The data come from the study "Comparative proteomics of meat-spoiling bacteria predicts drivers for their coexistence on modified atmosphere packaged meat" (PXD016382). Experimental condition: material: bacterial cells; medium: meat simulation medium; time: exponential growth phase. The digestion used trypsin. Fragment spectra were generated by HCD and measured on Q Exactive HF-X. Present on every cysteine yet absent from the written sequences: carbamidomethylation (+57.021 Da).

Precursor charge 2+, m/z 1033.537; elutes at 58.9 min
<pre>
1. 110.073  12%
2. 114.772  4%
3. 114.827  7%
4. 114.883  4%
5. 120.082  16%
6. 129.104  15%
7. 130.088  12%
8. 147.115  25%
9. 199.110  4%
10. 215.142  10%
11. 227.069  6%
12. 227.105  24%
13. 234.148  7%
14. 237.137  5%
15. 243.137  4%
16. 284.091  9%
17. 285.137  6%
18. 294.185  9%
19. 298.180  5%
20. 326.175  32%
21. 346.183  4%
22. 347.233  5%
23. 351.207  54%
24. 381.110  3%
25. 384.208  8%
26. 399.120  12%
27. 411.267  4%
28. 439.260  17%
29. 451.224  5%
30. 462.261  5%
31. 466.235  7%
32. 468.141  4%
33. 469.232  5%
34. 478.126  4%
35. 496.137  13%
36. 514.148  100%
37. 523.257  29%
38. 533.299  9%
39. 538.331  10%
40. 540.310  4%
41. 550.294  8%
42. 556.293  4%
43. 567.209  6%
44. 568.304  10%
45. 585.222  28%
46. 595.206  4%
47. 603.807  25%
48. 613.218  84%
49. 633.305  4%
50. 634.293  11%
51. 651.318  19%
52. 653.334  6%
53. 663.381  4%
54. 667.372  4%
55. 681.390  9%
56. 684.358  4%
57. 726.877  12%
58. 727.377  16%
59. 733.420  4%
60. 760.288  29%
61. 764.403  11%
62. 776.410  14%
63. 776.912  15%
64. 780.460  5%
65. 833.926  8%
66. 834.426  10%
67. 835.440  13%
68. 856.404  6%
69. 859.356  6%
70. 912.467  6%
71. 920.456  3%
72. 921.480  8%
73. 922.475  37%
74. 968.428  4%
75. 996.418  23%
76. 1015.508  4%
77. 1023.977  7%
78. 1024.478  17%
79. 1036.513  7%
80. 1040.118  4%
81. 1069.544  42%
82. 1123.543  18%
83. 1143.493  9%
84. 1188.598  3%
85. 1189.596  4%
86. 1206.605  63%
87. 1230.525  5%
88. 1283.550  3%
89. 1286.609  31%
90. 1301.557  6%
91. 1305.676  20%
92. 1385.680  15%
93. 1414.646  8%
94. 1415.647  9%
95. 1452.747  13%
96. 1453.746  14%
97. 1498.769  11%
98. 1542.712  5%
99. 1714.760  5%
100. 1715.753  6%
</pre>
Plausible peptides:
1. ELPEVLVYSDGMTVADISK (about even, 50%)
2. ELPEVLVYSDGMTVADLSK (about even, 50%)
Mass alone cannot separate the I and L versions.
Fragment assignments for the leading candidate:
mz,ion
147.115,y1
234.148,y2
347.233,y3
462.261,y4
533.299,y5
733.420,y7
921.480,y9
1036.513,y10
1123.543,y11
1286.609,y12
1385.680,y13
1498.769,y14
912.467,y17++
243.137,b2
469.232,b4
568.304,b5
681.390,b6
780.460,b7
129.104,y1-H2O
130.088,y1-NH3
451.224,b4-H2O
550.294,b5-H2O
663.381,b6-H2O
215.142,a2
540.310,a5